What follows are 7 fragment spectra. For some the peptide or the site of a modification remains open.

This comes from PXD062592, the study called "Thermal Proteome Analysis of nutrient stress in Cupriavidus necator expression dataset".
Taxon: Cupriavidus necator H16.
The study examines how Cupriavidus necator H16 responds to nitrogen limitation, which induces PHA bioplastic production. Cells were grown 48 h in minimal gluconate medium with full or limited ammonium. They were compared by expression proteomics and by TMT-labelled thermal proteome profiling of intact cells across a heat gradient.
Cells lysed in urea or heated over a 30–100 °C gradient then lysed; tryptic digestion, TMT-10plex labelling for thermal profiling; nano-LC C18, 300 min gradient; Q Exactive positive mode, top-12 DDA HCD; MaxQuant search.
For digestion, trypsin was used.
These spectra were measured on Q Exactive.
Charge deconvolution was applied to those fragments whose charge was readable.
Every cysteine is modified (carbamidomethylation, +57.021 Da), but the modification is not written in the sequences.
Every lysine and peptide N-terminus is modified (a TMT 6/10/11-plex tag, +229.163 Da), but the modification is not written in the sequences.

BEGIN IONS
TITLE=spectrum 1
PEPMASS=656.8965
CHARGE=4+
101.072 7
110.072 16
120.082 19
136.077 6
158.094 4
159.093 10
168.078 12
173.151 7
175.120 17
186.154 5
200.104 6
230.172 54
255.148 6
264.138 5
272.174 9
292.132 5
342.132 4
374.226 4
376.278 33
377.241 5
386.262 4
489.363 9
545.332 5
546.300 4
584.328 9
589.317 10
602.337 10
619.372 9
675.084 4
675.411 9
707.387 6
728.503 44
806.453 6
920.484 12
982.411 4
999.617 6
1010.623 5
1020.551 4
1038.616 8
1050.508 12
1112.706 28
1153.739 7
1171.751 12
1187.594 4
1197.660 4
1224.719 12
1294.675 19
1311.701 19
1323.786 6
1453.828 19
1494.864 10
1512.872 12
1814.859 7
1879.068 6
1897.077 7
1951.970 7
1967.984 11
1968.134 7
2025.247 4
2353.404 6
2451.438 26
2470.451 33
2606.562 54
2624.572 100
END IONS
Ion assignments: none
First choice: not identified

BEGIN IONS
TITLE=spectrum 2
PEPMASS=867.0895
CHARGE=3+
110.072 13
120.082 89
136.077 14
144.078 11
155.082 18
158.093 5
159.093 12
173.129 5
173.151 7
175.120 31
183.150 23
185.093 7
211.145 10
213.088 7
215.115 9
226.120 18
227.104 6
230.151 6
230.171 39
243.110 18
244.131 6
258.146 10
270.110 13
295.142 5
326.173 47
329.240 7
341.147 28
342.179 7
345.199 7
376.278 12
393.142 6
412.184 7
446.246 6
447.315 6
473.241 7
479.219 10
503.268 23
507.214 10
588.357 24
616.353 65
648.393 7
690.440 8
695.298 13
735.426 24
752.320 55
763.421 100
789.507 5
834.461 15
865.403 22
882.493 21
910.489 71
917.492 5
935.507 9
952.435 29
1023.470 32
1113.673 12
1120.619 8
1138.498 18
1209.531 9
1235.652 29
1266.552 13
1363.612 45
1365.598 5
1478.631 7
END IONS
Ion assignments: 763.421 b5, 120.082 immonium F, 910.489 b6, 616.353 b4, 752.320 y7, 326.173 internal-PID, 1363.612 y14, 230.171 tag ion, 1023.470 y10, 175.120 y1, 952.435 y9, 1235.652 b9, 341.147 internal-DPGA, 588.357 a4, 735.426 a5, 503.268 b3, 183.150 internal-PI-CO, 865.403 y8, 882.493 a6, 1138.498 y11, 226.120 internal-PGA, 155.082 internal-PG, 695.298 y6, 270.110 internal-DPG, 1266.552 y13, 258.146 internal-SLG, 211.145 internal-PI, 1209.531 y12, 1120.619 b8, 213.088 internal-DP, 473.241 internal-FPID, 345.199 b1, 1478.631 y15, 185.093 internal-DP-CO, 412.184 internal-PGADA, 446.246 b2, 158.093 y1-NH3
First choice: DTGLFFPIDPGADASLGGMCATR via the M+1 peak [0.99]
Modified residues: only the fixed ones

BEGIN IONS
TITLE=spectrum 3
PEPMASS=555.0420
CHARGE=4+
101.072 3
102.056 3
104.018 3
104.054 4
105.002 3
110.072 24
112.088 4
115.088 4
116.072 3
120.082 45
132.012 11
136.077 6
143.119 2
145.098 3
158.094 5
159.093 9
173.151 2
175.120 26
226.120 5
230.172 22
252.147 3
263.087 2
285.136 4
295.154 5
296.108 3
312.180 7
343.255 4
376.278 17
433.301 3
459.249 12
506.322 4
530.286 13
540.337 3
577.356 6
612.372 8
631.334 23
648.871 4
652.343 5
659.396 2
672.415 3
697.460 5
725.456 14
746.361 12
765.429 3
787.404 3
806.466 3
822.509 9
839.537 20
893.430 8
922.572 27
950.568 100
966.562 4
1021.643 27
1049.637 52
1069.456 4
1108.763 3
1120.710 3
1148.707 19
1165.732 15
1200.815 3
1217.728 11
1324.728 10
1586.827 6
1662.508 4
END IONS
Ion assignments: none
First choice: not identified

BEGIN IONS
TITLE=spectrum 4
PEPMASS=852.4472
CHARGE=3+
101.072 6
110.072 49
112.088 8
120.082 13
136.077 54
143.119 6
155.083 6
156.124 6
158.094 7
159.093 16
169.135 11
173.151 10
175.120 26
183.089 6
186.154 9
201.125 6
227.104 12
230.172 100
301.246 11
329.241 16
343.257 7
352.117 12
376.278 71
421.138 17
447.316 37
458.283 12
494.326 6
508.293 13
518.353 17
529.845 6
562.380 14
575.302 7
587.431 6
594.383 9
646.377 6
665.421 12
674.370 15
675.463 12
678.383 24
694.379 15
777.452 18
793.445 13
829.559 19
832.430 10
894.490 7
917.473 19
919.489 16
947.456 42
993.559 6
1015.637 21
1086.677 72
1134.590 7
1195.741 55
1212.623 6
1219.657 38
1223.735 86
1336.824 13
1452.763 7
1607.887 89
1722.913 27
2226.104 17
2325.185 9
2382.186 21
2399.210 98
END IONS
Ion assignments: 230.172 tag ion, 1607.887 y12, 376.278 y1, 947.456 b7, 1722.913 y13, 2226.104 y18, 329.241 b1, 562.380 y3, 458.283 b2, 675.463 y4, 301.246 a1, 832.430 b6, 112.088 immonium R-NH3
First choice: VETTGDDMREGLSCVLSVK via the M+1 peak [0.90]
Modified residues: only the fixed ones

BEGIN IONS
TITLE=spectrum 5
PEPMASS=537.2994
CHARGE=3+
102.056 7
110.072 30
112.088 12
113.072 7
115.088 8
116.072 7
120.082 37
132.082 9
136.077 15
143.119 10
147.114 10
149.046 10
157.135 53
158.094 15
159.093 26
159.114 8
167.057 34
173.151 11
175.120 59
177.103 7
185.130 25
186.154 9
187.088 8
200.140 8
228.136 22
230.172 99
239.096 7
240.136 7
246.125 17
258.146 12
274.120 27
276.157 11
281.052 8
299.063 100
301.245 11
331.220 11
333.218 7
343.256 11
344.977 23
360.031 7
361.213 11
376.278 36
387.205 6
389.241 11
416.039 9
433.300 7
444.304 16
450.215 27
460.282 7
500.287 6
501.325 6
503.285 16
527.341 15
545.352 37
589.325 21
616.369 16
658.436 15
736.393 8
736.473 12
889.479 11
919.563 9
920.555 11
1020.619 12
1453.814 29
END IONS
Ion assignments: 230.172 tag ion, 175.120 y1, 545.352 b3, 450.215 y4, 444.304 b2, 658.436 b4, 158.094 y1-NH3, 527.341 b3-H2O, 112.088 immonium R-NH3, 331.220 b1
First choice: TLTITDNGIGMSR via the M+2 peak [0.85]; alternatively something unlisted [0.15]
Modified residues: only the fixed ones

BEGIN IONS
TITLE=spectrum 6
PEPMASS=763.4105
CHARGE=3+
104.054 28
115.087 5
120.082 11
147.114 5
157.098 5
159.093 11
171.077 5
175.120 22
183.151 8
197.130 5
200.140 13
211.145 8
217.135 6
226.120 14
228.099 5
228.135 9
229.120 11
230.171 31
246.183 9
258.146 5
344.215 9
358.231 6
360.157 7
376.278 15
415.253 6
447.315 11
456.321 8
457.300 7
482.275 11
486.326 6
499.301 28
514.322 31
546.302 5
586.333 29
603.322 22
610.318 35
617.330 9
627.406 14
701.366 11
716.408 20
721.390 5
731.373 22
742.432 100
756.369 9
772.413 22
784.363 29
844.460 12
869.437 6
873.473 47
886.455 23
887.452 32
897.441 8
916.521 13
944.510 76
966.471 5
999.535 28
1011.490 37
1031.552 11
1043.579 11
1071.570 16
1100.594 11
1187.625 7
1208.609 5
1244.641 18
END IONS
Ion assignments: 742.432 b5, 944.510 b7, 873.473 b6, 887.452 y16^2, 514.322 b3, 230.171 tag ion, 586.333 y5, 499.301 y4, 999.535 y8, 104.054 immonium M, 886.455 y7, 772.413 y6, 175.120 y1, 1244.641 y11, 627.406 b4, 226.120 internal-PQ, 200.140 internal-IN-CO, 916.521 a7, 159.093 immonium W, 229.120 internal-ID, 482.275 y4-NH3, 1043.579 b8, 1100.594 b9, 228.135 internal-IN, 360.157 internal-IDM, 1187.625 b10, 415.253 b2, 486.326 a3, 358.231 b1, 869.437 y7-NH3, 157.098 internal-GV
First choice: QGVIDMAVGSTINWSPQVR via the M+1 peak [0.99]
Modified residues: only the fixed ones

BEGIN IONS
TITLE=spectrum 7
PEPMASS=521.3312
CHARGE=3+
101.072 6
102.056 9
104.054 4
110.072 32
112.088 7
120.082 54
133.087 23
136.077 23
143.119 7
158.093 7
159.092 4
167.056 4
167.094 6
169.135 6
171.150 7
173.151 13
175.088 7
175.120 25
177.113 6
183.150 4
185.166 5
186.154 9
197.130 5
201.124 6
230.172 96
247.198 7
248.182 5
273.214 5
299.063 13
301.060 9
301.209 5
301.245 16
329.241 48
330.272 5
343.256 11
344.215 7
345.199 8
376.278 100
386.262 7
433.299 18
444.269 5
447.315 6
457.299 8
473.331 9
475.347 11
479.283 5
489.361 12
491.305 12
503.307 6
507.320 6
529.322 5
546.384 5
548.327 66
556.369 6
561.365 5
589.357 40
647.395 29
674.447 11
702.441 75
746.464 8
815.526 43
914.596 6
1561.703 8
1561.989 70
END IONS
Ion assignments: 376.278 y1, 230.172 tag ion, 702.441 b4, 548.327 y3, 329.241 b1, 815.526 b5, 589.357 b3, 647.395 y4, 136.077 immonium Y, 301.245 a1, 491.305 y2, 674.447 a4, 746.464 y5, 914.596 b6, 561.365 a3
First choice: VPYLLVVGDK via the M+1 peak [0.99]
Modified residues: only the fixed ones